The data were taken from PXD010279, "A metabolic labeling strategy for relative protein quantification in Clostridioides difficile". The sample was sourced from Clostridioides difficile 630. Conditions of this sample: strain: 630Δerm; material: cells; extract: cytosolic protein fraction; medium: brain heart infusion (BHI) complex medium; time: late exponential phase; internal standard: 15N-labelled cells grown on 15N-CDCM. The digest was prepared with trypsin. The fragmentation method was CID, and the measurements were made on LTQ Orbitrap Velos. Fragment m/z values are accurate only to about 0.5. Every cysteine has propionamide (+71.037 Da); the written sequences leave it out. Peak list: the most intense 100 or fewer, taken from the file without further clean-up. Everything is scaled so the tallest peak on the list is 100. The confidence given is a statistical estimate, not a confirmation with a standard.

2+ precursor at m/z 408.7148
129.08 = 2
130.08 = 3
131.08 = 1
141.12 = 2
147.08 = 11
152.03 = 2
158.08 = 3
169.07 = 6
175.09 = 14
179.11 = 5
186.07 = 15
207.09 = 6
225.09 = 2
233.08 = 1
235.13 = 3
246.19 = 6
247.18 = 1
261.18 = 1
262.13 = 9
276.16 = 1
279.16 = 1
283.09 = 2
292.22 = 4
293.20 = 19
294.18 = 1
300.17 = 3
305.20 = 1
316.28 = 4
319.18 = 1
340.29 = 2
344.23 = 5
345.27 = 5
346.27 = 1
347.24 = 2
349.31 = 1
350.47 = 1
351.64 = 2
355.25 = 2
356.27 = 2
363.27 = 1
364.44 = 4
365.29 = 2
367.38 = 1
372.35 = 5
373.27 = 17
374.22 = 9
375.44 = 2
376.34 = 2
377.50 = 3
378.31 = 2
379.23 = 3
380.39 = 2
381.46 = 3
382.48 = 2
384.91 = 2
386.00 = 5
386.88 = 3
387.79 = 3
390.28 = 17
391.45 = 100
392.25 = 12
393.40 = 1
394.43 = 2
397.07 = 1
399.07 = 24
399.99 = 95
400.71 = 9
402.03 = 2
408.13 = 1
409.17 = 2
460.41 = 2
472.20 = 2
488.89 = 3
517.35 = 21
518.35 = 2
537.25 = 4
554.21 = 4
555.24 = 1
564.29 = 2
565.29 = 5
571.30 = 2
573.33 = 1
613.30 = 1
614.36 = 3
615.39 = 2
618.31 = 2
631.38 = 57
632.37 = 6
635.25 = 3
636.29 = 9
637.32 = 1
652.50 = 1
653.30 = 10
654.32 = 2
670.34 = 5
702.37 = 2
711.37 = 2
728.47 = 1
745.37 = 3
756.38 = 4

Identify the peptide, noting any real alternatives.
ANNGDVVK (99%)

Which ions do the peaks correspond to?
147.08 (y1) | 246.19 (y2) | 345.27 (y3) | 517.35 (y5) | 631.38 (y6) | 745.37 (y7) | 373.27 (y7++) | 186.07 (b2) | 300.17 (b3) | 670.34 (b7) | 129.08 (y1-H2O) | 130.08 (y1-NH3) | 614.36 (y6-NH3) | 169.07 (b2-NH3) | 283.09 (b3-NH3) | 554.21 (b6-NH3) | 653.30 (b7-NH3) | 158.08 (a2) | 399.99 (parent-H2O++) | 518.35 (y5 isotope) | 555.24 (b6-NH3 isotope) | 632.37 (y6 isotope) | 654.32 (b7-NH3 isotope)

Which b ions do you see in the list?
b2, b3 and b7.

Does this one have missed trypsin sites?
No, none.

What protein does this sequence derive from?
SH3-domain protein (CD630_11350, Q18AZ7), residues 141 to 148.